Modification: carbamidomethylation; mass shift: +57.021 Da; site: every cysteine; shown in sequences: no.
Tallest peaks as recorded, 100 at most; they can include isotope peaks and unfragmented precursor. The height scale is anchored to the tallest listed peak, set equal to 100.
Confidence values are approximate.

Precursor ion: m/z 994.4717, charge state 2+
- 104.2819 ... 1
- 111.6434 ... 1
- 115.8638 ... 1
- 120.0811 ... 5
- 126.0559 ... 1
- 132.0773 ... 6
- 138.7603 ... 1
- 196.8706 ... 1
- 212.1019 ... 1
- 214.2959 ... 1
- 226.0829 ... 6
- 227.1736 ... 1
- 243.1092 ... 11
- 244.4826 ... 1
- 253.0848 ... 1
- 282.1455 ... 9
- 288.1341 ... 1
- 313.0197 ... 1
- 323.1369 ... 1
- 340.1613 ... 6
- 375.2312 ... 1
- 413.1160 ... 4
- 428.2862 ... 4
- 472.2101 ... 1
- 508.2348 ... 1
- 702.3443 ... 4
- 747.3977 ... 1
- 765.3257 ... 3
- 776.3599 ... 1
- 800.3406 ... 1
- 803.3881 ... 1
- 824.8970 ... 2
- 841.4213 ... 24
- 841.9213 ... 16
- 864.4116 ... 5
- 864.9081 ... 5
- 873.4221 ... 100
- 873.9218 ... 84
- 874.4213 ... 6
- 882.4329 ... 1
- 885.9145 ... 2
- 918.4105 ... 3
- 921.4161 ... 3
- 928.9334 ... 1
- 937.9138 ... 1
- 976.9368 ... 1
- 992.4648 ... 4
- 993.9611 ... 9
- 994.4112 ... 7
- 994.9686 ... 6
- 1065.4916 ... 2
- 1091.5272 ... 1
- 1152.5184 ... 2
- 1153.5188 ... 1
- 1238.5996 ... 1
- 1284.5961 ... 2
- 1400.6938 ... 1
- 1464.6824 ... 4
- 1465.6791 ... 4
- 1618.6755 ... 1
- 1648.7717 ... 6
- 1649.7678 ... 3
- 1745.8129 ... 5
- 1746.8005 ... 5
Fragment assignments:
m/z 253.0848: y2
m/z 413.1160: y3
m/z 765.3257: y7
m/z 921.4161: y8
m/z 992.4648: y9
m/z 1091.5272: y10
m/z 1238.5996: y11
m/z 1464.6824: y13
m/z 776.3599: y14(2+)
m/z 1648.7717: y15
m/z 824.8970: y15(2+)
m/z 1745.8129: y16
m/z 873.4221: y16(2+)
m/z 243.1092: b2
m/z 340.1613: b3
m/z 1400.6938: y13-CH4SO
m/z 841.4213: y16-CH4SO(2+)
m/z 864.4116: y16-H2O(2+)
m/z 864.9081: y16-NH3(2+)
m/z 928.9334: y17-NH3(2+)
m/z 226.0829: b2-NH3
m/z 323.1369: b3-NH3
m/z 282.1455: PPS internal
m/z 120.0811: immonium F
m/z 841.9213: y16-CH4SO(2+)+i
m/z 873.9218: y16(2+)+i
m/z 874.4213: y16(2+)+2i
m/z 1465.6791: y13+i
m/z 1649.7678: y15+i
Rank 1: NQPPSPEFVARPVGVCSM[Oxidation]
Posterior probability: 99%
Formula: C85H134N24O27S2

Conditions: Species of origin: Homo sapiens. Experimental condition: method: Q Exactive, LC-MS/MS. The peptide ions were fragmented by HCD.